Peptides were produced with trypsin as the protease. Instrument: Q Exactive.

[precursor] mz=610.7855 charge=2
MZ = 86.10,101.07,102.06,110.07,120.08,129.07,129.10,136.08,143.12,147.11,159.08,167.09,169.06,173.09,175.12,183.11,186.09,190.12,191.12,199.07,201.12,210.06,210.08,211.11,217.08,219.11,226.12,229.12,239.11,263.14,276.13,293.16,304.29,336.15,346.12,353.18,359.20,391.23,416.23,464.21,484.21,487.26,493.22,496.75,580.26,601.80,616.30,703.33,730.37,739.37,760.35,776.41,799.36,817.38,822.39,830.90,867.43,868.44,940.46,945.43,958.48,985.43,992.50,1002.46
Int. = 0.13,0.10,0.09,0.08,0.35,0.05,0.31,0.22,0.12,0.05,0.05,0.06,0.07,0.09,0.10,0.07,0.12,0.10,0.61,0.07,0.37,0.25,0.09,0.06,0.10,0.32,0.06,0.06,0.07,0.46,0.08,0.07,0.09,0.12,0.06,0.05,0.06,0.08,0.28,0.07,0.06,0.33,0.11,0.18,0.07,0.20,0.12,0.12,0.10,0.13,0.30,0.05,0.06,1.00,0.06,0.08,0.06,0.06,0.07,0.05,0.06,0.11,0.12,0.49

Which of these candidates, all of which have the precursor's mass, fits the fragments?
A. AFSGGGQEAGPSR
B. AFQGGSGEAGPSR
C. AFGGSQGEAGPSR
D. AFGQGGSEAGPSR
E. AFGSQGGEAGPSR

Option D: AFGQGGSEAGPSR. Matched b and y fragment ions: 7 for A, 9 for B, 9 for C, 12 for D and 9 for E.

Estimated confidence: secure, 99%
Fragment annotation: immonium Q = 101.07, immonium E = 102.06, immonium F = 120.08, int(AG) = 129.07, y1+ = 175.12, int(GQ) = 186.09, a2+ = 191.12, int(SE-H2O) = 199.07, int(SE) = 217.08, b2+ = 219.11, int(AGP) = 226.12, b3+ = 276.13, y3+ = 359.20, y4+ = 416.23, y10-H2O++ = 464.21, y5+ = 487.26, y11-NH3++ = 493.22, y6+ = 616.30, y7+ = 703.33, y8+ = 760.35, y9-H2O+ = 799.36, y9+ = 817.38, y10+ = 945.43, y11-NH3+ = 985.43, y11+ = 1002.46